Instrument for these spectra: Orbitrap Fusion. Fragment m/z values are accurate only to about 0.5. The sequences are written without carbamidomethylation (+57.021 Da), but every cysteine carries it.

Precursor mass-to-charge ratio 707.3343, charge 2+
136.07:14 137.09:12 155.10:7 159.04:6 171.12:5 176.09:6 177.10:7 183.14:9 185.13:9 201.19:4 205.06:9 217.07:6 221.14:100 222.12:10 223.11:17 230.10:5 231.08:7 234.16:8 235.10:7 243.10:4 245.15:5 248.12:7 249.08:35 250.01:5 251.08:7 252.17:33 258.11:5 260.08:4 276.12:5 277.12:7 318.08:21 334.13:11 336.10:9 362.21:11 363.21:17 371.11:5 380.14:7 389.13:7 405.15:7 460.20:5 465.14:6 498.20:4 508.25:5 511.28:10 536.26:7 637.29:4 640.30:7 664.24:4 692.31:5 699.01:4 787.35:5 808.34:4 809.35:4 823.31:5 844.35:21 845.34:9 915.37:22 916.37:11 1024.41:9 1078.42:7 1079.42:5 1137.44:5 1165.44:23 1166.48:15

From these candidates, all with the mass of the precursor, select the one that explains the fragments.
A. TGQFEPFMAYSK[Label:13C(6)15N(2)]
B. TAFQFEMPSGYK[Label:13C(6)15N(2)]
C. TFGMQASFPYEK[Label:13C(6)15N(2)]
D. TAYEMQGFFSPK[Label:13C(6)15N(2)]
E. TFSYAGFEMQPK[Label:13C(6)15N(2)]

Pick E, TFSYAGFEMQPK[Label:13C(6)15N(2)]. b and y ions matched in the spectrum: 3 for A, 2 for B, 3 for C, 5 for D and 12 for E.

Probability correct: 99%
What each peak is:
- Y immonium, 136.07
- y1+, 155.10
- a2+, 221.14
- b2-H2O+, 231.08
- y2-H2O+, 234.16
- b2+, 249.08
- y2+, 252.17
- b3-H2O+, 318.08
- b3+, 336.10
- y3-H2O+, 362.21
- y3-NH3+, 363.21
- y3+, 380.14
- y4+, 511.28
- y5+, 640.30
- y6+, 787.35
- y7+, 844.35
- y7+ isotope, 845.34
- y8+, 915.37
- y8+ isotope, 916.37
- y9+, 1078.42
- y9+ isotope, 1079.42
- y10+, 1165.44
- y10+ isotope, 1166.48